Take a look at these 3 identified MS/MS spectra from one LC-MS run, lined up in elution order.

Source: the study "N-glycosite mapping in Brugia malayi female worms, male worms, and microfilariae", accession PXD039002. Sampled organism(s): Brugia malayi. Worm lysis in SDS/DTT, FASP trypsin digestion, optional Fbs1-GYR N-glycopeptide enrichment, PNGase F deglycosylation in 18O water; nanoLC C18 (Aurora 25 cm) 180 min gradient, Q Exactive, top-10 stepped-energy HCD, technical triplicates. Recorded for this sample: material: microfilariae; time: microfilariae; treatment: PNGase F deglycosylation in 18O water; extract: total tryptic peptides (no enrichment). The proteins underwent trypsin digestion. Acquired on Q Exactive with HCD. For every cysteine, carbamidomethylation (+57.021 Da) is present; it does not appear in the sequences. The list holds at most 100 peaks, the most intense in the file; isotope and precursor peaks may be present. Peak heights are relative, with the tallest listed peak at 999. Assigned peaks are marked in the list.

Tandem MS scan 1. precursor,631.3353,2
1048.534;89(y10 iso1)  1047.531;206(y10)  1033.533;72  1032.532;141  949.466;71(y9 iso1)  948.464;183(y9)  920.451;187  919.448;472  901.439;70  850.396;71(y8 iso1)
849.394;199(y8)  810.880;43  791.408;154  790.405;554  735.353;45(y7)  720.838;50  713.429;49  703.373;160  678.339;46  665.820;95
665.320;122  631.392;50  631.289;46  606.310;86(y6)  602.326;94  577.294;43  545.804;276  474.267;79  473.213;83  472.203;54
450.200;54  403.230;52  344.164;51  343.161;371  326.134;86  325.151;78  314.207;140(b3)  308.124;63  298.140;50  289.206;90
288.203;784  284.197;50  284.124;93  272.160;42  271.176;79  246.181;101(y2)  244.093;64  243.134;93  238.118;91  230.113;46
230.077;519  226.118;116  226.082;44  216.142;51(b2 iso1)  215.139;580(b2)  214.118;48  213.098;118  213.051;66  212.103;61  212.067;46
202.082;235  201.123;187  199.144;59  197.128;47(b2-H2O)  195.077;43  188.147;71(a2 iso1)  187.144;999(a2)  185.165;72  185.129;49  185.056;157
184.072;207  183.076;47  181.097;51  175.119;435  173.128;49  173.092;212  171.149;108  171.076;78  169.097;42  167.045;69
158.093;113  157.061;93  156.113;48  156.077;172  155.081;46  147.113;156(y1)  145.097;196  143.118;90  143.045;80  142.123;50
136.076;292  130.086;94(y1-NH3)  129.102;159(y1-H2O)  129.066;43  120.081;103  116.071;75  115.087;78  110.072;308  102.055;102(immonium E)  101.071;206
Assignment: TLVVNEGSTDVK [very strong, 99%]
PTMs: none
Intensity explained: 25%
Likely co-fragmented peptide: NDLESTQADLR (2+, m/z 631.31): 175.119 [y1] | 230.077 [b2] | 288.203 [y2] | 343.161 [b3] | 403.230 [y3] | 472.203 [b4] | 474.267 [y4] | 602.326 [y5] | 703.373 [y6] | 790.405 [y7] | 919.448 [y8] | 1032.532 [y9]

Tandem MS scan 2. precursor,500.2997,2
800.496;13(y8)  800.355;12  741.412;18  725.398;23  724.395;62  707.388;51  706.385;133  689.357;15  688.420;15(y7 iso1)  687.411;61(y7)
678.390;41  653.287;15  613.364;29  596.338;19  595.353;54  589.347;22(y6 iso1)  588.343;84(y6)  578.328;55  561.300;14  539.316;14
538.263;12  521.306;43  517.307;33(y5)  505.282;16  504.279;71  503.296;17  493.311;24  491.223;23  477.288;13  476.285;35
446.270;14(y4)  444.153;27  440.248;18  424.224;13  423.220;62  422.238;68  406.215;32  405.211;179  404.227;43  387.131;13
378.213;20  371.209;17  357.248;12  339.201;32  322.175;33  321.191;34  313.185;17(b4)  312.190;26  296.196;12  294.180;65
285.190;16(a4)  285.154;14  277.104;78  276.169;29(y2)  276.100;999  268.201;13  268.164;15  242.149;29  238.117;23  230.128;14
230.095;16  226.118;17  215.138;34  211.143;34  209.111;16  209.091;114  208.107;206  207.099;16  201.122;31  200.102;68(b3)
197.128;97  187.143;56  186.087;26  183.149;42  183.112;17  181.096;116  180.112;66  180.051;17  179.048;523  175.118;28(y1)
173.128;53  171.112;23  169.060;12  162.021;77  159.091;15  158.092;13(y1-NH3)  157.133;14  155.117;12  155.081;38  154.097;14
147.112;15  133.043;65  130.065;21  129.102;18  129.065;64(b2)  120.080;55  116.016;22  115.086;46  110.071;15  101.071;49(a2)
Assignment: GAALVAAVATR [strong, 90%]
PTMs: none
Intensity explained: 10%

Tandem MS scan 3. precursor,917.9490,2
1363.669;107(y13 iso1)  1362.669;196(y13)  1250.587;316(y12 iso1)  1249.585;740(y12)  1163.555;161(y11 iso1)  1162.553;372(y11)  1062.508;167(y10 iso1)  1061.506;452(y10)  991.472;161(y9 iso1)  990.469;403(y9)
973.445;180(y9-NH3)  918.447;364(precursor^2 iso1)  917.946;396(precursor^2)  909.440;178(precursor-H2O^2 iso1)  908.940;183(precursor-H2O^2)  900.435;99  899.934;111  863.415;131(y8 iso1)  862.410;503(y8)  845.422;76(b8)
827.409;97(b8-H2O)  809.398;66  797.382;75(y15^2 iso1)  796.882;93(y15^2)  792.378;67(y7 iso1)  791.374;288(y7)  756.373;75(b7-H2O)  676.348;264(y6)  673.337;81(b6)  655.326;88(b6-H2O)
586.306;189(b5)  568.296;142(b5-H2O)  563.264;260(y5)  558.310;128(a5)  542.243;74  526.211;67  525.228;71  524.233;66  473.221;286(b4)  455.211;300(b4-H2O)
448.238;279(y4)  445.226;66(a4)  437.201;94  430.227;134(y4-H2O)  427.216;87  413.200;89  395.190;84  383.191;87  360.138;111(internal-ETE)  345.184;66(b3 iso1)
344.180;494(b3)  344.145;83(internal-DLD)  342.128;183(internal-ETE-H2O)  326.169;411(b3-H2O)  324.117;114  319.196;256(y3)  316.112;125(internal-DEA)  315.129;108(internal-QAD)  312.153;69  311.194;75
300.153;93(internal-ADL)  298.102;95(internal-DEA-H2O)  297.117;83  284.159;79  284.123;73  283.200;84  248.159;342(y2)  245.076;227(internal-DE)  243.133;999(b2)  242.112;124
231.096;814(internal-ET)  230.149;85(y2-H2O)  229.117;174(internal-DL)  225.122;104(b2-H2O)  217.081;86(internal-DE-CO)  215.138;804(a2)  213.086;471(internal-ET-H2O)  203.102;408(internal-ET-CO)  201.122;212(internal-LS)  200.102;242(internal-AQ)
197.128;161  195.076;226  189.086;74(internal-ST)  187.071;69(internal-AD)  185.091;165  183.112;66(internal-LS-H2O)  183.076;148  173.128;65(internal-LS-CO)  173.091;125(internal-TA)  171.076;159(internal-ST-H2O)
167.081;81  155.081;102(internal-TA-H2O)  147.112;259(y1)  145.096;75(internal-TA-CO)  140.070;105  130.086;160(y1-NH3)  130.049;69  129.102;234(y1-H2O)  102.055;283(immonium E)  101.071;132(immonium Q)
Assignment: LETELSTAQADLDEATK [very strong, 99%]
PTMs: none
Intensity explained: 86%